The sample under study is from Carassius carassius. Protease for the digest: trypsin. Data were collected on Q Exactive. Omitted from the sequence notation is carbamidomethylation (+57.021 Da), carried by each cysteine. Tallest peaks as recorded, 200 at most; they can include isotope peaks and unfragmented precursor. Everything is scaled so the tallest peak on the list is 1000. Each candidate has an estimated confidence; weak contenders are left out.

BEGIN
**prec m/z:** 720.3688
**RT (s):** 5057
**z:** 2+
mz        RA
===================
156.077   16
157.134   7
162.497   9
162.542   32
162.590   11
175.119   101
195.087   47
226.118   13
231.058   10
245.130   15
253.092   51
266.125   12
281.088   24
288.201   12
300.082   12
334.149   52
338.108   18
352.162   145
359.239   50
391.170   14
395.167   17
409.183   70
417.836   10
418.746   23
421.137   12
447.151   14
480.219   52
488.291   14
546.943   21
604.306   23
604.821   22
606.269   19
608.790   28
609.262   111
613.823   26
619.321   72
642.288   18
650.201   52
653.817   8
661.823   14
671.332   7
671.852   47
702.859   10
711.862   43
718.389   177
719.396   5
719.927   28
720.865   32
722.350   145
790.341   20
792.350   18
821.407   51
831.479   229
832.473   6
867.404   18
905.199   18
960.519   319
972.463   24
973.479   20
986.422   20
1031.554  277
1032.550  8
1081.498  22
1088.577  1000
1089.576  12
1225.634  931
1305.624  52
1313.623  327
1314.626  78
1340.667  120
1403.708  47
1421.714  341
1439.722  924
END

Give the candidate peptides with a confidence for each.
VDHGAEIVMEALR (0.99)

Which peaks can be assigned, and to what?
  175.12 y1
  195.09 internal-HG
  253.09 internal-DH
  266.13 internal-HGA
  288.20 y2
  334.15 b3-H2O
  352.16 b3
  359.24 y3
  391.17 b4-H2O
  395.17 internal-HGAE
  409.18 b4
  480.22 b5
  609.26 b6
  619.32 y5
  661.82 y12-H2O++
  711.86 parent-NH3++
  718.39 y6
  719.40 y6 iso1
  722.35 b7
  821.41 b8
  831.48 y7
  960.52 y8
  1031.55 y9
  1032.55 y9 iso1
  1081.50 b10
  1088.58 y10
  1089.58 y10 iso1
  1225.63 y11
  1340.67 y12
  1439.72 parent

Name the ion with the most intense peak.
That peak, m/z 1088.577, is y10: the last 10 residues (GAEIVMEALR), charge 1+.

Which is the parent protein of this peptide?
Microtubule-associated protein (LOC113053035, A0A6P6KM76, Carassius auratus), residues 1659 to 1671.